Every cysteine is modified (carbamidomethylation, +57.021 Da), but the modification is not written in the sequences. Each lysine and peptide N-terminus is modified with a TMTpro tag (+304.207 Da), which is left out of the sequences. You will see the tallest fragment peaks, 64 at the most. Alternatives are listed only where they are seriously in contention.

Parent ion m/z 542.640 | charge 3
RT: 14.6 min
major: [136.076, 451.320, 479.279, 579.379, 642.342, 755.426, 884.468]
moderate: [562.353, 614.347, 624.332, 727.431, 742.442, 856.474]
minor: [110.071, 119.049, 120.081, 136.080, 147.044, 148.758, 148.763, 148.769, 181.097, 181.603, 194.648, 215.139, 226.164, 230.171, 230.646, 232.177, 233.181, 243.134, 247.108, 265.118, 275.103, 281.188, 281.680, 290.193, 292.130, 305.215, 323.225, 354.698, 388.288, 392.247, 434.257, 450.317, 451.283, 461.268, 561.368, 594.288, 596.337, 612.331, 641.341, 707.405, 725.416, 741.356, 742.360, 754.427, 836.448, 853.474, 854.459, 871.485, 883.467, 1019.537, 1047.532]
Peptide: SSYLEYQK
Probability correct: 99%
Modified residues: only the fixed ones
Calculated mass: 1624.8958 Da
Backbone bonds with an ion: 7 of 7
Stretches of unproven order: none
Fragment annotation:
y1 451.320
y1^2 226.164
y2 579.379
y2^2 290.193
y3 742.442
y4 871.485
b1 392.247
b2 479.279
b3 642.342
b4 755.426
b5 884.468
b6 1047.532
y2-H2O 561.368
y2-NH3 562.353
y2-NH3^2 281.680
y3-NH3 725.416
y4-H2O 853.474
y4-NH3 854.459
b2-H2O 461.268
b3-H2O 624.332
a2 451.283
a3 614.347
a4 727.431
a5 856.474
a6 1019.537
int(LE-CO) 215.139
int(LE) 243.134
int(YQ) 292.130
Imm-Y 136.076
intact tag 305.215

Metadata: The sample was sourced from Mus musculus. Conditions of this sample: multiplex: pooled TMTpro-16plex channels of mixed experimental conditions. Protease: trypsin. The instrument in this experiment was Orbitrap Eclipse; ions were fragmented by HCD.